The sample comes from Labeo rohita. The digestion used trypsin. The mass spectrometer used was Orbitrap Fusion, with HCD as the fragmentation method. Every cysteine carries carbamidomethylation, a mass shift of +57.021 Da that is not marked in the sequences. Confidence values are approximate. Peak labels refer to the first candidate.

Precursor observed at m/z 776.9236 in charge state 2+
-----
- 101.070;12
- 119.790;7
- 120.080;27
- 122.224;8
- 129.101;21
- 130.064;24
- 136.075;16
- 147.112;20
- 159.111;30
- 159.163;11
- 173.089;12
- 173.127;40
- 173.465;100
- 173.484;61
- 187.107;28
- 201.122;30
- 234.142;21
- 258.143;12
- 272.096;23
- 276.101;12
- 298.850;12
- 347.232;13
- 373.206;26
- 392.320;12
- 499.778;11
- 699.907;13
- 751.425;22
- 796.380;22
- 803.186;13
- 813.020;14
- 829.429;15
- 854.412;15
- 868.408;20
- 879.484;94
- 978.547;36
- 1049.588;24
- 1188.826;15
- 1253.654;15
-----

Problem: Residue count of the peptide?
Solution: It has 16 residues.

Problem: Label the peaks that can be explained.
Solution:
ion	m/z
y1-H2O+	129.101
Imm-Y	136.075
y1+	147.112
a2+	159.111
b2+	187.107
y2+	234.142
y3+	347.232
y7+	751.425
y9+	879.484
y10+	978.547
y11+	1049.588
y13+	1253.654

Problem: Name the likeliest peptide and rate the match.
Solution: SVIGM(ox)AVGAGAYILSK [99%]